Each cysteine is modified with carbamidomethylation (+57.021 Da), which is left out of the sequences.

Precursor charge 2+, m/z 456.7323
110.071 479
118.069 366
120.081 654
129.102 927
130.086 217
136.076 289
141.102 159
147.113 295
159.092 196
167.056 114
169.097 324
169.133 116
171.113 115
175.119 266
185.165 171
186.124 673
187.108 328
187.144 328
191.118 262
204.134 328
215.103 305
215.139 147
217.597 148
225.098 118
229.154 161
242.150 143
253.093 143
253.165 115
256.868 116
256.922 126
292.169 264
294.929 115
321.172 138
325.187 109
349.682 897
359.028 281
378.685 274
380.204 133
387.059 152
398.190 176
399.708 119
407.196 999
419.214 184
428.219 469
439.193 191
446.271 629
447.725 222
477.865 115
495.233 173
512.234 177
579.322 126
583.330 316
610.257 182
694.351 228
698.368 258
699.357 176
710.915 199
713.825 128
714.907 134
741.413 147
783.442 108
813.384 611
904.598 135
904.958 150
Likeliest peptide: VDDHK[+114.0429]GK - firm, 99%
Mods: a diglycine remnant of ubiquitin on K5
Formula: C37H61N13O14
Theoretical neutral mass: 911.4461 Da
Explained intensity: 48%
Cleavages seen: 6 of 6
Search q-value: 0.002
Protein match: Uncharacterized conserved protein (A0A0F7SU80)
Species: Phaffia rhodozyma
Observed mass: 911.450 Da
Cleavage: one end was not made by the enzyme
Residues the ladder does not order: none
Identified fragments: {"147.113": "y1", "204.134": "y2", "446.271": "y3", "583.330": "y4", "292.169": "y4++", "349.682": "y5++", "813.384": "y6", "407.196": "y6++", "215.103": "b2", "129.102": "y1-H2O", "130.086": "y1-NH3", "186.124": "y2-H2O", "398.190": "y6-H2O++", "187.108": "a2", "447.725": "parent-H2O++", "495.233": "int DHK[+114.0429]", "610.257": "int DDHK[+114.0429]", "110.071": "H immonium"}

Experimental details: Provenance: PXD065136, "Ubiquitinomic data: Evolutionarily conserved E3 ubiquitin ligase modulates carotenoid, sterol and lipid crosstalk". The sample was obtained from Phaffia rhodozyma. Enzyme: trypsin. Data were collected with HCD fragmentation on Q Exactive HF-X.